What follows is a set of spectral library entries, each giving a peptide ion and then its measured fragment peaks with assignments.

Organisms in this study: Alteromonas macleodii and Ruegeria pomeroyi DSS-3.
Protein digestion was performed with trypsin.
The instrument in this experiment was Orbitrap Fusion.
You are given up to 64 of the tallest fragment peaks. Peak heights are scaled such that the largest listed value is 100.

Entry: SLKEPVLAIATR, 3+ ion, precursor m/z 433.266
```text
> 157.133 [28%] internal LA-CO
> 158.092 [12%] y1-NH3
> 159.091 [6%]
> 169.133 [10%] internal PV-CO
> 173.092 [5%] internal AT
> 173.128 [29%] a2
> 175.090 [48%]
> 175.119 [51%] y1
> 183.149 [5%]
> 185.128 [20%] internal LA
> 197.128 [7%] internal PV
> 201.123 [15%] b2
> 203.084 [15%]
> 217.136 [7%]
> 218.150 [20%]
> 229.118 [7%]
> 233.164 [30%]
> 235.107 [17%]
> 240.134 [7%] internal KE-H2O
> 258.144 [8%] internal KE
> 259.139 [17%] y2-NH3
> 263.102 [9%]
> 276.166 [15%] y2
> 278.160 [6%] b5^2+
> 289.187 [11%]
> 300.155 [5%]
> 310.176 [5%]
> 312.164 [5%]
> 313.697 [14%]
> 329.223 [5%]
> 330.177 [13%] y3-NH3
> 334.139 [10%]
> 337.186 [5%] internal KEP-H2O
> 347.203 [80%] y3
> 355.196 [5%] internal KEP
> 376.185 [11%]
> 377.180 [6%]
> 405.172 [6%]
> 436.256 [22%]
> 440.251 [10%] b4-H2O
> 447.223 [6%]
> 454.266 [17%] internal KEPV
> 458.260 [29%] b4
> 460.287 [74%] y4
> 484.214 [17%]
> 488.283 [19%]
> 490.262 [12%]
> 512.307 [5%]
> 531.324 [100%] y5
> 551.282 [22%]
> 555.313 [21%] b5
> 567.352 [6%]
> 590.313 [6%]
> 595.349 [7%]
> 597.294 [7%]
> 603.308 [46%]
> 636.368 [13%] b6-H2O
> 644.408 [41%] y6
> 654.382 [31%] b6
> 664.365 [58%]
> 716.391 [8%]
> 767.461 [8%] b7
> 795.406 [7%]
> 838.499 [7%] b8
```
Match probability: 0.99

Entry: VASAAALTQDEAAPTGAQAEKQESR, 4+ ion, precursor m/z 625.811
```text
> 159.076 [10%] internal AS
> 171.113 [31%] b2
> 173.092 [18%]
> 175.119 [23%] y1
> 187.144 [10%]
> 199.107 [13%] internal PT
> 212.102 [13%] internal TQ-H2O
> 217.137 [70%]
> 230.113 [25%] internal TQ
> 240.134 [9%] b3-H2O
> 244.092 [9%] internal QD
> 245.076 [17%] internal DE
> 245.131 [19%]
> 262.151 [22%] y2
> 283.139 [10%]
> 301.151 [16%] internal ASAA
> 316.113 [17%] internal DEA
> 327.166 [9%] internal APTG
> 345.140 [10%] internal TQD
> 372.187 [10%]
> 382.208 [10%] b5-H2O
> 396.225 [7%]
> 400.218 [7%] b5
> 434.551 [12%] y12^3+
> 434.888 [14%] y12^3+ isotope
> 453.245 [9%] b6-H2O
> 458.272 [7%]
> 471.256 [12%] b6
> 519.252 [11%] y4
> 547.282 [15%]
> 552.276 [16%] y10^2+
> 573.299 [10%]
> 584.340 [9%] b7
> 602.797 [21%] y11^2+
> 607.254 [8%]
> 607.778 [9%]
> 608.295 [7%]
> 617.304 [13%]
> 642.323 [11%] y12-H2O^2+
> 642.813 [7%] y12-NH3^2+
> 646.351 [10%]
> 647.346 [18%] y5
> 651.325 [100%] y12^2+
> 672.298 [8%]
> 686.843 [28%] y13^2+
> 722.361 [21%] y14^2+
> 729.388 [20%]
> 747.397 [15%]
> 776.387 [13%] y6
> 787.382 [8%]
> 844.402 [15%] y16^2+
> 847.428 [16%] y7
> 862.427 [10%]
> 892.442 [7%]
> 898.389 [10%]
> 919.448 [17%]
> 959.450 [7%]
> 975.488 [13%] y8
> 1006.476 [71%]
> 1046.526 [7%] y9
> 1103.541 [11%] y10
> 1119.567 [8%]
> 1204.588 [10%] y11
> 1301.643 [23%] y12
```
Match probability: 0.99

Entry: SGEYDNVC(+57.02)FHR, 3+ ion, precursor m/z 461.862
```text
> 158.092 [4%] y1-NH3
> 159.076 [12%] internal GE-CO
> 170.044 [4%]
> 175.119 [52%] y1
> 185.055 [5%]
> 186.124 [10%] internal NV-CO
> 187.071 [19%] internal GE
> 202.084 [6%]
> 212.066 [3%]
> 214.118 [3%] internal NV
> 215.139 [7%]
> 230.077 [20%] internal DN
> 233.092 [7%]
> 243.134 [4%]
> 246.108 [3%] a3
> 247.107 [30%]
> 251.102 [10%] internal YD-CO
> 252.145 [6%]
> 256.093 [5%] b3-H2O
> 265.118 [15%] internal EY-CO
> 266.117 [4%]
> 274.103 [17%] b3
> 275.103 [11%] internal EY-H2O
> 279.097 [16%] internal YD
> 280.108 [4%]
> 284.124 [3%]
> 285.134 [6%] internal FH
> 293.113 [3%] internal EY
> 295.150 [9%] y2-NH3
> 301.628 [5%] y4-NH3^2+
> 310.142 [7%] y4^2+
> 312.177 [31%] y2
> 329.146 [5%] internal DNV
> 359.676 [6%] y5^2+
> 390.129 [6%]
> 393.140 [12%] internal YDN
> 399.672 [3%]
> 416.698 [7%] y6^2+
> 440.261 [9%]
> 442.217 [4%] y3-NH3
> 445.165 [5%] internal C(+57.02)FH
> 447.187 [3%]
> 459.153 [5%]
> 459.246 [47%] y3
> 465.698 [6%] y7-NH3^2+
> 474.211 [9%] y7^2+
> 528.268 [3%]
> 547.230 [4%] y8-NH3^2+
> 555.743 [8%] y8^2+
> 559.244 [3%]
> 601.265 [3%] y4-H2O
> 602.250 [10%] y4-NH3
> 619.276 [100%] y4
> 629.261 [7%]
> 718.345 [27%] y5
> 728.328 [6%]
> 799.398 [5%]
> 815.362 [4%] y6-NH3
> 832.388 [26%] y6
> 843.356 [4%]
> 930.388 [6%] y7-NH3
> 947.414 [28%] y7
> 958.385 [8%]
> 1110.475 [5%] y8
```
Match probability: 0.99

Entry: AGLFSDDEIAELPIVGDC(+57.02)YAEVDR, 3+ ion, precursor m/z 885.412
```text
> 157.133 [19%]
> 159.091 [20%]
> 169.097 [13%]
> 171.113 [14%]
> 173.128 [28%]
> 175.119 [50%] y1
> 183.149 [83%]
> 185.128 [36%]
> 197.128 [20%]
> 201.086 [18%]
> 201.123 [42%]
> 211.144 [54%]
> 235.107 [14%]
> 242.150 [23%] b3
> 244.093 [16%]
> 290.146 [16%] y2
> 298.214 [17%]
> 310.213 [18%] internal PIV
> 339.202 [15%]
> 348.192 [31%] internal LFS
> 357.249 [25%]
> 389.214 [14%] b4
> 459.258 [13%]
> 518.256 [22%] y4
> 523.285 [12%]
> 547.320 [32%]
> 589.295 [19%] y5
> 624.391 [100%]
> 636.370 [14%]
> 697.321 [19%] y12^2+
> 735.346 [12%]
> 747.368 [16%]
> 752.353 [17%] y6
> 775.422 [13%]
> 793.377 [18%]
> 826.474 [20%]
> 891.527 [16%]
> 904.472 [16%]
> 912.384 [30%] y7
> 948.428 [21%] b9
> 975.517 [18%]
> 977.490 [13%]
> 978.461 [12%]
> 992.471 [15%]
> 992.982 [20%]
> 1013.520 [14%]
> 1019.476 [14%] b10
> 1027.412 [12%] y8
> 1050.483 [23%]
> 1084.432 [89%] y9
> 1106.523 [13%]
> 1118.582 [28%]
> 1119.099 [35%]
> 1145.599 [14%]
> 1148.502 [27%] b11
> 1150.725 [18%]
> 1177.570 [14%]
> 1183.501 [51%] y10
> 1247.774 [43%]
> 1261.590 [13%] b12
> 1262.594 [15%] b12 isotope
> 1296.597 [16%] y11
> 1393.639 [46%] y12
> 1395.605 [17%]
```
Match probability: 0.99

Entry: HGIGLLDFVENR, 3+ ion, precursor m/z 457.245
```text
> 150.065 [2%]
> 158.092 [8%] y1-NH3
> 167.092 [4%] a2
> 171.112 [3%] internal GI
> 175.119 [25%] y1
> 178.133 [2%]
> 183.113 [2%]
> 195.088 [27%] b2
> 201.123 [5%] internal LD-CO
> 217.097 [2%]
> 219.149 [14%] internal FV-CO
> 226.082 [3%]
> 228.134 [5%] internal GIG
> 229.118 [14%] internal LD
> 235.107 [22%] internal DF-CO
> 238.081 [2%]
> 247.143 [5%] internal FV
> 251.149 [2%]
> 254.124 [2%]
> 255.108 [5%]
> 259.139 [3%] y4^2+
> 263.103 [9%] internal DF
> 263.148 [4%]
> 272.135 [18%] y2-NH3
> 280.177 [4%] a3
> 284.196 [2%] internal IGL
> 289.161 [55%] y2
> 308.171 [17%] b3
> 313.222 [4%]
> 316.165 [3%]
> 323.135 [2%]
> 330.181 [2%]
> 341.217 [2%] internal GIGL
> 362.170 [2%] internal DFV
> 365.193 [39%] b4
> 366.140 [7%]
> 376.234 [3%]
> 383.167 [6%]
> 399.223 [2%] internal GLLD
> 400.193 [11%] y3-H2O
> 401.176 [12%] y3-NH3
> 410.853 [6%]
> 418.204 [88%] y3
> 426.307 [2%]
> 432.270 [2%]
> 433.254 [3%]
> 450.282 [34%] a5
> 460.266 [5%] b5-H2O
> 478.277 [100%] b5
> 500.245 [4%] y4-NH3
> 517.273 [75%] y4
> 563.366 [7%] a6
> 591.361 [16%] b6
> 647.316 [4%] y5-NH3
> 664.340 [46%] y5
> 678.392 [2%] a7
> 688.378 [4%] b7-H2O
> 706.387 [45%] b7
> 740.371 [2%]
> 761.362 [2%] y6-H2O
> 762.347 [4%] y6-NH3
> 779.366 [38%] y6
> 825.461 [4%] a8
> 853.457 [8%] b8
```
Match probability: 0.99

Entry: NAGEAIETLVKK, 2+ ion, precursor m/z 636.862
```text
> 152.057 [23%]
> 157.133 [10%] internal AI-CO
> 158.092 [100%] a2
> 159.077 [8%] internal GE-CO
> 169.061 [20%] b2-NH3
> 169.097 [10%]
> 171.113 [7%]
> 175.072 [6%]
> 175.119 [25%]
> 185.128 [8%] internal AI
> 186.087 [100%] b2
> 187.072 [18%] internal GE
> 187.144 [9%] internal TL-CO
> 201.087 [9%] internal EA
> 203.067 [12%]
> 213.088 [6%]
> 215.139 [8%] internal TL
> 226.082 [13%] b3-NH3
> 228.170 [11%] internal VK
> 230.113 [10%]
> 240.097 [6%] internal AGE-H2O
> 243.109 [31%] b3
> 257.196 [8%] y2-H2O
> 258.109 [30%] internal AGE
> 275.208 [34%] y2
> 326.171 [12%]
> 329.146 [8%] internal AGEA
> 339.130 [6%]
> 344.187 [10%]
> 355.125 [11%] b4-NH3
> 372.151 [18%] b4
> 374.276 [15%] y3
> 422.245 [6%]
> 426.159 [7%] b5-NH3
> 443.190 [9%] b5
> 443.251 [7%] internal ETLV
> 451.292 [6%] y8^2+
> 460.230 [7%]
> 469.235 [10%]
> 487.360 [9%] y4
> 539.260 [9%]
> 544.324 [13%] y10^2+
> 579.840 [10%] y11^2+
> 584.829 [9%]
> 588.408 [19%] y5
> 696.356 [7%]
> 697.346 [10%]
> 714.366 [7%]
> 717.450 [40%] y6
> 732.348 [7%]
> 768.368 [10%]
> 769.366 [11%]
> 775.399 [6%]
> 830.535 [33%] y7
> 839.418 [6%]
> 840.404 [9%]
> 848.426 [6%]
> 901.572 [49%] y8
> 936.458 [10%]
> 937.461 [24%]
> 1030.616 [13%] y9
> 1087.635 [70%] y10
> 1161.574 [6%]
> 1168.653 [10%]
```
Match probability: 0.99